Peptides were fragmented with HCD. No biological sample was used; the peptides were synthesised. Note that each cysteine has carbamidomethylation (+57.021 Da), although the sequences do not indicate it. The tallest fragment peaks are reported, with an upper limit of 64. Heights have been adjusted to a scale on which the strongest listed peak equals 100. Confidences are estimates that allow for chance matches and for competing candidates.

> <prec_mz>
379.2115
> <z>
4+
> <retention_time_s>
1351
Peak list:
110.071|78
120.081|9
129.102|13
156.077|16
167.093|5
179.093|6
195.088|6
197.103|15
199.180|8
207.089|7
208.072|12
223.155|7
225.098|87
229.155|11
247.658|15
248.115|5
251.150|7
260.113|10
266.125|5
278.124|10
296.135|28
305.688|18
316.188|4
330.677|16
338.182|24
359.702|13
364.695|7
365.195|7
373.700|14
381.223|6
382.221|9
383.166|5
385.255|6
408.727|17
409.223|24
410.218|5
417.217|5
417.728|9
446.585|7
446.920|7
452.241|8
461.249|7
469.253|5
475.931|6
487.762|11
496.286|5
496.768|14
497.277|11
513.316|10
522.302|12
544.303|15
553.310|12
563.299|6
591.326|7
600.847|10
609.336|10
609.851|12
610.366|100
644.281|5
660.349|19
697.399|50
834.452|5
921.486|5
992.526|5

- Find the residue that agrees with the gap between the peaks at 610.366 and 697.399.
  gap=87.033; residue=serine (S); residue mass=87.032

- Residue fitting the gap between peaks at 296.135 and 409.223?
  The separation is 113.088, consistent with leucine or isoleucine (L/I) at residue mass 113.084.

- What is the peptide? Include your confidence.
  {"ASHILASHSPQRPL": 0.99}

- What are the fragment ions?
  110.071 -> immonium H, 197.103 -> internal SH-CO, 207.089 -> internal SH-H2O, 223.155 -> internal HI-CO, 225.098 -> internal SH, 229.155 -> y2+, 251.150 -> internal HI, 278.124 -> b3-H2O+, 296.135 -> b3+, 305.688 -> y5++, 338.182 -> internal SHI, 381.223 -> a4+, 382.221 -> internal PQR, 383.166 -> internal ASHS, 385.255 -> y3+, 408.727 -> y7-H2O++, 409.223 -> b4+, 417.728 -> y7++, 452.241 -> y8-H2O++, 461.249 -> y8++, 469.253 -> internal SPQR, 487.762 -> y9-H2O++, 496.286 -> y4-NH3+, 496.768 -> y9++, 513.316 -> y4+, 522.302 -> b5+, 544.303 -> y10-H2O++, 553.310 -> y10++, 600.847 -> y11-H2O++, 609.851 -> y11++, 610.366 -> y5+, 697.399 -> y6+, 834.452 -> y7+, 921.486 -> y8+, 992.526 -> y9+

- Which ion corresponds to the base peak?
  You are looking at y5+ at m/z 610.366, which corresponds to the last 5 residues (PQRPL), charge 1+.

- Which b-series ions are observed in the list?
  b3, b4 and b5.